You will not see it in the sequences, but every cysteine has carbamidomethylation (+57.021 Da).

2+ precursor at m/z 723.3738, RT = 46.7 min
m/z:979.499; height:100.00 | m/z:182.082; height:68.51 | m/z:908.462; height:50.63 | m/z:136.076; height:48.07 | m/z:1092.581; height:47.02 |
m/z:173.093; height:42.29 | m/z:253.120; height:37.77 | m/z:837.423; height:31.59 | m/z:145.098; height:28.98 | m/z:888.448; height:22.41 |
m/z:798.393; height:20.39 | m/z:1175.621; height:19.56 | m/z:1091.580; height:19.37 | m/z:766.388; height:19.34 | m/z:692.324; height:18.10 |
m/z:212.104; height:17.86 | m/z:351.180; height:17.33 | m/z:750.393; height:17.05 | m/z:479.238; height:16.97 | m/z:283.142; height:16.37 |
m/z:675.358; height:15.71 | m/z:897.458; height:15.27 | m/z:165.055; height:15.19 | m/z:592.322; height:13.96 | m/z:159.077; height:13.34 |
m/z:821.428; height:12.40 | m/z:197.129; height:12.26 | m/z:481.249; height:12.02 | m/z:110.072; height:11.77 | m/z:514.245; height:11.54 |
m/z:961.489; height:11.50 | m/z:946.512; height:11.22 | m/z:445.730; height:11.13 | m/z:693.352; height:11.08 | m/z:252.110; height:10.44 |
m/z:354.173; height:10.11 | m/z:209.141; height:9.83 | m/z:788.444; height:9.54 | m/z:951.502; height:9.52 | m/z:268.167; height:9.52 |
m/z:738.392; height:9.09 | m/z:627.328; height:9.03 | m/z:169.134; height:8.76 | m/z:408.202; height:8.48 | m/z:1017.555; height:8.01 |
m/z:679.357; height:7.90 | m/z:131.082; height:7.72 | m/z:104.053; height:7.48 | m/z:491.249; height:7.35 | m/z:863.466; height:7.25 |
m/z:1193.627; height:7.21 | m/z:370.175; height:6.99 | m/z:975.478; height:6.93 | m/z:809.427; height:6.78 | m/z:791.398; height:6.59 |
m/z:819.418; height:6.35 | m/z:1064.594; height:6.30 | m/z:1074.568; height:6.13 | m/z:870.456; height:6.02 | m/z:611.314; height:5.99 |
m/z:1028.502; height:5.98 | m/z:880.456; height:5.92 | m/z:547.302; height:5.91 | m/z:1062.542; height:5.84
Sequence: ASAGTLGAHAAAITAY
Posterior probability: 99%
Other candidates: nothing close
Elemental formula: C63H100N18O21 | Monoisotopic mass: 1444.7310 Da | Explained intensity: 62% | Bond coverage: 8 of 15 | Order taken from the database: A1-S2, A3-H9
Marked peaks: 110.072 immonium H | 131.082 a2 | 136.076 immonium Y | 145.098 int TA-28 | 159.077 b2 | 173.093 int TA | 182.082 y1 | 212.104 b3-18 | 253.120 y2 | 351.180 int AHAA | 370.175 b5-18 | 445.730 b11-18^2 | 481.249 b12-18^2 | 611.314 b8-18 | 738.392 a9 | 766.388 b9 | 809.427 a10 | 819.418 b10-18 | 837.423 b10 | 870.456 y9-18 | 908.462 b11 | 951.502 a12 | 961.489 b12-18 | 979.499 b12 | 1064.594 a13 | 1074.568 b13-18 | 1092.581 b13 | 1175.621 b14-18 | 1193.627 b14

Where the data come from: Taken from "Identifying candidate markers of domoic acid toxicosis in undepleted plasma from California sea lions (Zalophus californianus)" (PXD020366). The analysed material came from Zalophus californianus. Plasma diluted, reduced (DTT), alkylated (chloroacetamide), LysC/trypsin digested, C18 spin-column cleanup; nanoLC C18 65 min gradient on Orbitrap Fusion Lumos, positive mode, data-dependent HCD, high-resolution MS1 and MS2, label-free MS1 quantification. Conditions of this sample: material: plasma, undepleted. Peptides were produced with trypsin as the protease. What were the spectra measured on? Orbitrap Fusion Lumos.